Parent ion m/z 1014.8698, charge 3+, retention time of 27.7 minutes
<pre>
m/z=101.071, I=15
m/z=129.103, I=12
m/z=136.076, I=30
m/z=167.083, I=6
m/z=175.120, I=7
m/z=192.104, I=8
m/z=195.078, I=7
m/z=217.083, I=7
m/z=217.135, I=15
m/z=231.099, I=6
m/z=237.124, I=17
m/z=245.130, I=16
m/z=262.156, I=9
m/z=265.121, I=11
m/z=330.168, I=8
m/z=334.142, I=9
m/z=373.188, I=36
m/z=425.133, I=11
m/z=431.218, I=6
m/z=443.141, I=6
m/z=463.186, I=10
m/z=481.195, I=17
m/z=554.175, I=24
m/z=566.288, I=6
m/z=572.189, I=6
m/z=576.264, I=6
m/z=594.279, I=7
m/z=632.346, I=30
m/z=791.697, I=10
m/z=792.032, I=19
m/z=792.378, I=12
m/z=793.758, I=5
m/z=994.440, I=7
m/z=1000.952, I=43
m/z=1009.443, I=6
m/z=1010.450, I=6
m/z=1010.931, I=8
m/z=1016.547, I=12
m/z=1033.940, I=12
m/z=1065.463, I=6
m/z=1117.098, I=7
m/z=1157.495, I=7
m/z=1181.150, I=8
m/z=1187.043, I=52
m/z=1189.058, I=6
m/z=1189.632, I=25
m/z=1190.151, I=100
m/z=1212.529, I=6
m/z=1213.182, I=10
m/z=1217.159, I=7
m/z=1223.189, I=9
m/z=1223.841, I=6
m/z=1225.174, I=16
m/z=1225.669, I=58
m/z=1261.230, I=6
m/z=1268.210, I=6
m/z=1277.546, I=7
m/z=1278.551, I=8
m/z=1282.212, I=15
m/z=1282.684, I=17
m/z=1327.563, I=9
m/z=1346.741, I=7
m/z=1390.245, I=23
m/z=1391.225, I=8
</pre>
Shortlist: {"YTSEIAPALQQKFGYKNVMQIPKMEK": "60%"}
Neutral mass: 3041.588 Da
Identified fragments: immonium Q (101.071), y(1)-H2O (129.103), immonium Y (136.076), a(2) (237.124), b(2) (265.121), internal SEI (330.168), b(3)-H2O (334.142), internal TSEI (431.218), b(4)-H2O (463.186), b(4) (481.195), a(5) (566.288), b(5)-H2O (576.264), b(5) (594.279), y(5) (632.346), y(20)-NH3 2+ (1181.150), y(20) 2+ (1189.632), y(21) 2+ (1225.174)

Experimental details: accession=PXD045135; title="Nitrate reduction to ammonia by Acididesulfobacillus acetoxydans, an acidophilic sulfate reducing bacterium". Biological source: Acididesulfobacillus acetoxydans. The sample: strain: DSM 29876; material: cells; medium: anoxic basal medium with glycerol and yeast extract; time: mid-exponential phase; treatment: sulfate as electron acceptor (20 mM sulfate). Proteolysis was carried out with trypsin. Mass spectrometer Orbitrap Exploris 480, fragmentation HCD.